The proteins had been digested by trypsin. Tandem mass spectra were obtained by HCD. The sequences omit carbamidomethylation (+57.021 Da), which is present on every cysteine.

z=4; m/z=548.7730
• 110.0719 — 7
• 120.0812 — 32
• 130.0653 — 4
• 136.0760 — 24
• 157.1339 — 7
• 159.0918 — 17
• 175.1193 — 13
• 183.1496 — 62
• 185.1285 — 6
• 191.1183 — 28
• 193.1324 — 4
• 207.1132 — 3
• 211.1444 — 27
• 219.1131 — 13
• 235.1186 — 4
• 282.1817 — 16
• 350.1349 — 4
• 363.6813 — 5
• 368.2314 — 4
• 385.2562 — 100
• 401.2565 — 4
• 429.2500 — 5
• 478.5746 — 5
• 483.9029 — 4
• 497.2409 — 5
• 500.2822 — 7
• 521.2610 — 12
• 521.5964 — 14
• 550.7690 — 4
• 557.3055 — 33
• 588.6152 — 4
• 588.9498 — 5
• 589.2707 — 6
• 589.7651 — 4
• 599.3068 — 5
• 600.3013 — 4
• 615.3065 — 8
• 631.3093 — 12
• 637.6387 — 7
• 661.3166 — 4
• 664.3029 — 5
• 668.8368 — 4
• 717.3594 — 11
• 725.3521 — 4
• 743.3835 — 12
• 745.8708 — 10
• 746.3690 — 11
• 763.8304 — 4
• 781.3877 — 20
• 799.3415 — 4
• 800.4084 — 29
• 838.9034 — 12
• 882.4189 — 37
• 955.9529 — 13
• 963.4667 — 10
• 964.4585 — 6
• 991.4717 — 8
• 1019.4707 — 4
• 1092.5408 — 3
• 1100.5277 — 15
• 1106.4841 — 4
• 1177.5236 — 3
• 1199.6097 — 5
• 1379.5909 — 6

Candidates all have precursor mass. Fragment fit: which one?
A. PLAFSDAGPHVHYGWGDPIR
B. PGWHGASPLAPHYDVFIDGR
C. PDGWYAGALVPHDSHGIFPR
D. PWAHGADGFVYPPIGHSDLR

A - PLAFSDAGPHVHYGWGDPIR. Looking at matched b and y ions, we get 33 for A, 1 for B, 1 for C and 1 for D.

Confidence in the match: 0.99
Peak annotations: 110.0719 is Imm-H | 120.0812 is Imm-F | 136.0760 is Imm-Y | 157.1339 is int LA-CO | 159.0918 is Imm-W | 175.1193 is y1 | 183.1496 is a2 | 185.1285 is int LA | 191.1183 is int AF-CO | 193.1324 is y3++ | 211.1444 is b2 | 219.1131 is int AF | 235.1186 is int PH | 282.1817 is b3 | 350.1349 is int FSD | 363.6813 is y6-NH3++ | 368.2314 is y3-NH3 | 385.2562 is y3 | 401.2565 is a4 | 429.2500 is b4 | 478.5746 is y12+++ | 483.9029 is b14+++ | 497.2409 is b10++ | 500.2822 is y4 | 521.2610 is y14+++ | 521.5964 is y14+++ 13C | 550.7690 is y9++ | 557.3055 is y5 | 588.6152 is y16+++ | 588.9498 is y16+++ 13C | 600.3013 is y10++ | 615.3065 is b12++ | 631.3093 is b6 | 637.6387 is y17+++ | 661.3166 is y18+++ | 668.8368 is y11++ | 717.3594 is y12++ | 725.3521 is b14++ | 743.3835 is y6 | 745.8708 is y13++ | 746.3690 is y13++ 13C | 781.3877 is y14++ | 800.4084 is y7 | 838.9034 is y15++ | 882.4189 is y16++ | 955.9529 is y17++ | 963.4667 is y8 | 991.4717 is y18++ | 1092.5408 is b11 | 1100.5277 is y9